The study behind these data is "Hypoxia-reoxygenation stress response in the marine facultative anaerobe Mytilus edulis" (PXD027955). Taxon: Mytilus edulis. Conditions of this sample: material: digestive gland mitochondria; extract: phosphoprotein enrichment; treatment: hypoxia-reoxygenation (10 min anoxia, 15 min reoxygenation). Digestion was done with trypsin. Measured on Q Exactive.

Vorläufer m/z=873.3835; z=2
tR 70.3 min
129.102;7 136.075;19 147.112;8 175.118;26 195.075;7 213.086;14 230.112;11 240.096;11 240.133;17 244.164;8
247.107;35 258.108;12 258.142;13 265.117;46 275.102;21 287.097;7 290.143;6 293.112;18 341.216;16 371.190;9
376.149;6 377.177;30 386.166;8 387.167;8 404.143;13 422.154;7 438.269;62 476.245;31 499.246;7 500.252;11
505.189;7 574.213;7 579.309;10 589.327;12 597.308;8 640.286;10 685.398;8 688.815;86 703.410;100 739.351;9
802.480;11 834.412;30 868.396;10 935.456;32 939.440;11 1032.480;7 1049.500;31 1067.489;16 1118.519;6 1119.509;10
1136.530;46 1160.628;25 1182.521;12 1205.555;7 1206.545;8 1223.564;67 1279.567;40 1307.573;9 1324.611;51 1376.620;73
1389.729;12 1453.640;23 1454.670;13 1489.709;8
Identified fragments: y1 = 175.118 | y2 = 290.143 | y3 = 377.177 | y4 = 476.245 | y5 = 589.327 | y7 = 834.412 | y8 = 935.456 | y9 = 1049.500 | y10 = 1136.530 | y11 = 1223.564 | y12 = 1324.611 | y13 = 1453.640 | b2 = 293.112 | b3 = 422.154 | y9-NH3 = 1032.480 | y10-H2O = 1118.519 | y10-NH3 = 1119.509 | y11-H2O = 1205.555 | y11-NH3 = 1206.545 | y12-NH3 = 1307.573 | b2-H2O = 275.102 | b3-H2O = 404.143 | b4-H2O = 505.189 | a2 = 265.117 | imm Y = 136.075
ID: EYETSSNTMNIVSDR
How sure: confident
Modified residues: none
Formula: C70H112N20O30S
Calculated monoisotopic mass: 1744.7574 Da
Error: -2.8 ppm
Bond coverage: 12 of 14
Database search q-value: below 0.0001
Likely interfering peptide: QELPPDQAEYC[Carbamidomethyl]IQR, 2+, precursor 873.90. Ions: b2 = 258.108 | b3 = 371.190 | y5 = 739.351 | y6 = 868.396 | y8 = 1067.489 | y9 = 1182.521 | y10 = 1279.567 | y11 = 1376.620 | y12 = 1489.709